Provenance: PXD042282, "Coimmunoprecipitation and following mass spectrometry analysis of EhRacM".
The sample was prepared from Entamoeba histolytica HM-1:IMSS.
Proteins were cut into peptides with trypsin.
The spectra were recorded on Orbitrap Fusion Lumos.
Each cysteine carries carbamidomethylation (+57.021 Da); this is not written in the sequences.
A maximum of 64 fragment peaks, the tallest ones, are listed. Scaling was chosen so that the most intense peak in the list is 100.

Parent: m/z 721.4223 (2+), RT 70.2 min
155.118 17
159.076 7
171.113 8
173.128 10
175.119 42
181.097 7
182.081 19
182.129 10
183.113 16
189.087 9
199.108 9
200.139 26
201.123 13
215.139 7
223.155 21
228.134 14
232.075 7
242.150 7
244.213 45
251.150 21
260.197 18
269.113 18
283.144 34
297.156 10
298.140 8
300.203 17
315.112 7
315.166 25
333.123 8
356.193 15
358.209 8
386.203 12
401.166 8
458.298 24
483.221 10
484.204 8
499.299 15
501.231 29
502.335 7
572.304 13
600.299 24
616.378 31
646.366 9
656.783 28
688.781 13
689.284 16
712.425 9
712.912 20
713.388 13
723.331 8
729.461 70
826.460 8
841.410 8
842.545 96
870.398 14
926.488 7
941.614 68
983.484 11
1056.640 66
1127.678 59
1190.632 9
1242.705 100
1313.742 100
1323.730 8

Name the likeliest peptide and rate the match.
KADADVILNTLIR
P(correct): 99%

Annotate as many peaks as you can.
175.119 y1, 182.129 b2-H2O, 183.113 b2-NH3, 200.139 b2, 215.139 internal TL, 228.134 internal LN, 297.156 b3-H2O, 298.140 b3-NH3, 315.166 b3, 358.209 a4, 386.203 b4, 401.166 internal DADV, 483.221 b5-H2O, 484.204 b5-NH3, 501.231 b5, 502.335 y4, 572.304 a6, 600.299 b6, 616.378 y5, 712.912 parent-NH3^2, 713.388 b7, 729.461 y6, 826.460 b8, 842.545 y7, 941.614 y8, 1056.640 y9, 1127.678 y10, 1242.705 y11, 1313.742 y12